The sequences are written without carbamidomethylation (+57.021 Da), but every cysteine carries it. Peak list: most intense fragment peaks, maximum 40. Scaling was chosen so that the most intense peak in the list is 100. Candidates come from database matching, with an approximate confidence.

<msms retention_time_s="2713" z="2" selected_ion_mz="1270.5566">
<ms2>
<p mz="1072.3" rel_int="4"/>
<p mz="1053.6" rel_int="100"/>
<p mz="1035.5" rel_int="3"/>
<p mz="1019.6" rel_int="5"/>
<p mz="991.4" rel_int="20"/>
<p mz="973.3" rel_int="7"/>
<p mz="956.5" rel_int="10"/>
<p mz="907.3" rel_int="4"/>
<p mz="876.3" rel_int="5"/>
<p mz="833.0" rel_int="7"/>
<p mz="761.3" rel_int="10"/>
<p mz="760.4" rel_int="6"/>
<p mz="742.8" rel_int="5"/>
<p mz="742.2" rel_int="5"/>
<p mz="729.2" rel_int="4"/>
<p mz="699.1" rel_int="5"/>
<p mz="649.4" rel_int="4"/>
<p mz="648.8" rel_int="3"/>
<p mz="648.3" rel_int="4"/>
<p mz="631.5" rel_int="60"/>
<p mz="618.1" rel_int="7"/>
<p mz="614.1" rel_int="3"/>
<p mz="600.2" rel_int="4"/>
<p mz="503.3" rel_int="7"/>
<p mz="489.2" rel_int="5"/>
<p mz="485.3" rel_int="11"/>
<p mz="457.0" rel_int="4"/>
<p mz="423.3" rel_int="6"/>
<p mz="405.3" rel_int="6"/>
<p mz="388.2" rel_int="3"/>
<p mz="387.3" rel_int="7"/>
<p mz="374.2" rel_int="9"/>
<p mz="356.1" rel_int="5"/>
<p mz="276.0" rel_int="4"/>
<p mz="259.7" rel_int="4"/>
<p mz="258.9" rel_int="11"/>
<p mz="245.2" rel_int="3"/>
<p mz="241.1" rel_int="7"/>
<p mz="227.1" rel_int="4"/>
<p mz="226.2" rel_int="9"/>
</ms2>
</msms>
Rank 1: EDEEEEDDVATPKPPVEPEEEK - 99%
Molecular formula: C106H162N24O48
Share of listed intensity explained: 68%
Bond coverage: 11 of 21
Protein match: Cytoplasmic dynein 1 intermediate chain 2 (Dync1i2, O88487)
Residues: 144-165
Taxon: Mus musculus
Precursor neutral mass: 2539.099 Da
Peak assignments: y3 at 405.3, y5 at 631.5, y6 at 760.4, y8 at 956.5, y9 at 1053.6, y18^2+ at 1019.6, b2 at 245.2, b3 at 374.2, b4 at 503.3, b6 at 761.3, b7 at 876.3, b8 at 991.4, y3-H2O at 387.3, y9-H2O at 1035.5, b3-H2O at 356.1, b4-H2O at 485.3

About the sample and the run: Species of origin: Mus musculus. Recorded for this sample: material: oncogene-expressing (E1A, HRas G12V) mouse embryonic fibroblasts; genotype: Rnf144b knockdown (shRNA); medium: DMEM with 10% FBS. Enzymatic digestion was performed using trypsin. The spectra come from Orbitrap Eclipse, and fragmentation was by HCD. Fragment tolerance: 0.5 m/z.